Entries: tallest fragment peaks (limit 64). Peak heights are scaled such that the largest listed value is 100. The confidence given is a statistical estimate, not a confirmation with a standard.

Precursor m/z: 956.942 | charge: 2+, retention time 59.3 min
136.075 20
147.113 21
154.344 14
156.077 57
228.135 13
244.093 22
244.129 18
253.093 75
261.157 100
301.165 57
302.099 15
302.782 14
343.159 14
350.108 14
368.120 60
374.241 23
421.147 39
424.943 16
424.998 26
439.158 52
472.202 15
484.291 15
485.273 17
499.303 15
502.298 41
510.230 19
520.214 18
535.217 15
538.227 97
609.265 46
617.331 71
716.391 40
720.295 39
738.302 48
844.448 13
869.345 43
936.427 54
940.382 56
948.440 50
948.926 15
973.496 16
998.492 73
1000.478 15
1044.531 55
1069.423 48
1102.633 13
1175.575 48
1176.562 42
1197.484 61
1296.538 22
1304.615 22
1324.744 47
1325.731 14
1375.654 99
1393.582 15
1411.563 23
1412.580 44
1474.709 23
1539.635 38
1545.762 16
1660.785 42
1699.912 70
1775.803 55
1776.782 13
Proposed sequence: HN[+0.9840]DAVAEMAEQVDQLNK
ID confidence: probable
Mods: deamidation on N2; Molecular formula: C78H125N23O31S; Share of listed intensity explained: 71%; Cleavages seen: 16 of 16; Measured neutral mass: 1911.869 Da
Peak annotations: 261.157 y2; 1375.654 y12; 538.227 b5; 253.093 b2; 617.331 y5; 1197.484 b11; 368.120 b3; 940.382 b9; 1044.531 y9; 1775.803 y16; 439.158 b4; 1069.423 b10; 738.302 b7; 1175.575 y10; 609.265 b6; 869.345 b8; 1660.785 y15; 502.298 y4; 716.391 y6; 421.147 b4-H2O; 720.295 b7-H2O; 1539.635 b14; 1474.709 y13; 374.241 y3; 1411.563 b13; 1304.615 y11; 244.093 int DQ; 1296.538 b12; 147.113 y1; 510.230 a5; 244.129 y2-NH3; 520.214 b5-H2O; 485.273 y4-NH3; 973.496 y8; 1545.762 y14; 1393.582 b13-H2O; 535.217 b10++; 302.099 int N[+0.9840]DA; 484.291 y4-H2O; 472.202 int EQVD; 350.108 b3-H2O; 343.159 int QVD; 228.135 int QV; 844.448 y7

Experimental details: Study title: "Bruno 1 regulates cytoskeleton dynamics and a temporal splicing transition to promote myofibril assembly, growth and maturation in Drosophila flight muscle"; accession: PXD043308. Organism of origin: Drosophila melanogaster. Sample details: material: flight muscle. Protein cleavage by trypsin. Acquired on Q Exactive HF with HCD.